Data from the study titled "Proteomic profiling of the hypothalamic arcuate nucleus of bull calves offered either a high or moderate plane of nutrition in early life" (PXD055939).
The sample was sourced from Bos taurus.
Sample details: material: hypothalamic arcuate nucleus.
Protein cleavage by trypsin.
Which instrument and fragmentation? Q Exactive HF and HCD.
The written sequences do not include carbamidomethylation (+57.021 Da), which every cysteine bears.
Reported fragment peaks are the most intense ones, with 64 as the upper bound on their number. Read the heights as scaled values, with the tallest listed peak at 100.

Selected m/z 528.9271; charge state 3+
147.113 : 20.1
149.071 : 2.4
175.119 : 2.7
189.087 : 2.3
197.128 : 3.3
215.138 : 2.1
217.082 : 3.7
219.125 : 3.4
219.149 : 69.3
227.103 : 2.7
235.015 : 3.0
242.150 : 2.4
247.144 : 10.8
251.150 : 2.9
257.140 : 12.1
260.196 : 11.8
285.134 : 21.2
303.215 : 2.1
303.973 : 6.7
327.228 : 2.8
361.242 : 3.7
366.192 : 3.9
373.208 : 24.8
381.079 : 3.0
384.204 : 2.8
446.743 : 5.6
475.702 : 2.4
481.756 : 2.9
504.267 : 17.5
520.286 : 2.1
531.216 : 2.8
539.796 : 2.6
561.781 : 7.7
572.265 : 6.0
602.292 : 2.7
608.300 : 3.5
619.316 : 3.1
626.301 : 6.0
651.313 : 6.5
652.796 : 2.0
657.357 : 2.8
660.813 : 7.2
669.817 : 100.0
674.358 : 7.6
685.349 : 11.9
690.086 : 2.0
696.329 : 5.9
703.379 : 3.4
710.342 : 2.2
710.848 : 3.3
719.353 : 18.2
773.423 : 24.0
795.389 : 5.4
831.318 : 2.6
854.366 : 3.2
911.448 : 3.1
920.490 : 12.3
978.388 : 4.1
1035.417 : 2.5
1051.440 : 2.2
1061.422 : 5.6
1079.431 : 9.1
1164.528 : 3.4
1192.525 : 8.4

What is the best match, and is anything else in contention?
FVSEDDRNNFTLK, probability 0.99

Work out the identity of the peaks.
y11^2+ at 669.817, a2 at 219.149, y1 at 147.113, y12^2+ at 719.353, y8^2+ at 504.267, y2 at 260.196, b2 at 247.144, y9^2+ at 561.781, y11-18^2+ at 660.813, y10^2+ at 626.301, internal-SE at 217.082, y3 at 361.242, y12-18^2+ 13C at 710.848, internal-TL-18 at 197.128, internal-SE-28 at 189.087, y12-18^2+ at 710.342, internal-TL at 215.138
Probable co-eluting peptide: HFVGMLPEK (2+, m/z 529.28): b2 at 285.134, y3 at 373.208, b3 at 384.204, b5 at 572.265, y6 at 674.358, b6 at 685.349, y7 at 773.423, b8 at 911.448, y8 at 920.490